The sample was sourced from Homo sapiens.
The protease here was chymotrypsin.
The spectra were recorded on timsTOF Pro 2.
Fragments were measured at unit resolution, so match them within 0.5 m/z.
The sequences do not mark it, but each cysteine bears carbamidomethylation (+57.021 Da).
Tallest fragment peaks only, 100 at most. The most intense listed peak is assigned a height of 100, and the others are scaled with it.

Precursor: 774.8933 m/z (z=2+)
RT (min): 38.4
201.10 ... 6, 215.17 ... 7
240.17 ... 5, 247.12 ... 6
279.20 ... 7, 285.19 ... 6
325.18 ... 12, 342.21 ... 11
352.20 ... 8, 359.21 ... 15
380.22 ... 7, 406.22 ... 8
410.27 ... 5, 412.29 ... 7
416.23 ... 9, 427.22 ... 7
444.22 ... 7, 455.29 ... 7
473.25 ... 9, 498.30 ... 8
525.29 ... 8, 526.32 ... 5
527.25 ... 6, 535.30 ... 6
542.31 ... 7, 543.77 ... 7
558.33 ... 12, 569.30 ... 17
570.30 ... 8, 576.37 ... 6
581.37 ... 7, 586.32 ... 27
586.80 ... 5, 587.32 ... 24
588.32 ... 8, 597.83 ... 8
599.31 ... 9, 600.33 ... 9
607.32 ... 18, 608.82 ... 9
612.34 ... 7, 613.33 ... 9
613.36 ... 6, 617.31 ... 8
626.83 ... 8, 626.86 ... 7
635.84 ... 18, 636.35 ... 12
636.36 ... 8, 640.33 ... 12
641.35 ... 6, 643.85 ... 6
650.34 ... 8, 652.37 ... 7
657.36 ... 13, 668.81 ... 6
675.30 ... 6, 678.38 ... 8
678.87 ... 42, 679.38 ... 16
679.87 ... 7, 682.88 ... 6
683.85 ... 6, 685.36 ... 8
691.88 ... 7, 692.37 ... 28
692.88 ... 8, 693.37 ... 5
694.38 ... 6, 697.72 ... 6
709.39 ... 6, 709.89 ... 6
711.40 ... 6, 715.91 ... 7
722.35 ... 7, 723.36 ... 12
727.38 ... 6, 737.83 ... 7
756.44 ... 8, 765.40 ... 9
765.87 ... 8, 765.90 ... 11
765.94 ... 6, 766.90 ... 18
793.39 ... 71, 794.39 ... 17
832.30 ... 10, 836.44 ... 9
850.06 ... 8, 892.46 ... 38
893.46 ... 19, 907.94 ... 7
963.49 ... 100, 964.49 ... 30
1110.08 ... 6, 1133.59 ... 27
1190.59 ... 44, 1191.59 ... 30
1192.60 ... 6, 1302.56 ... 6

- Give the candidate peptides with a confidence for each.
  1. MNLGGLAVARDDGLF	99%

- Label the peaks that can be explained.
  279.20 (y2), 342.21 (b3-NH3), 359.21 (b3), 416.23 (b4), 455.29 (b5-H2O), 473.25 (b5), 558.33 (a6), 569.30 (b6-NH3), 586.32 (b6), 607.32 (b12²⁺), 635.84 (b13²⁺), 640.33 (b7-NH3), 641.35 (b7-NH3 M+1), 652.37 (y13²⁺), 657.36 (b7), 692.37 (b14²⁺), 709.39 (y14²⁺), 722.35 (y6), 756.44 (b8), 765.90 (p-H2O²⁺), 793.39 (y7), 794.39 (y7 M+1), 892.46 (y8), 893.46 (y8 M+1), 963.49 (y9), 964.49 (y9 M+1), 1133.59 (y11), 1190.59 (y12), 1191.59 (y12 M+1)

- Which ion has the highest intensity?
  Ion y9 is the peak at m/z 963.49: the last 9 residues (AVARDDGLF), charge 1+.

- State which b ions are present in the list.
  b3, b4, b5, b6, b7, b8, b12, b13 and b14.

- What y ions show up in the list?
  y2, y6, y7, y8, y9, y11, y12, y13 and y14.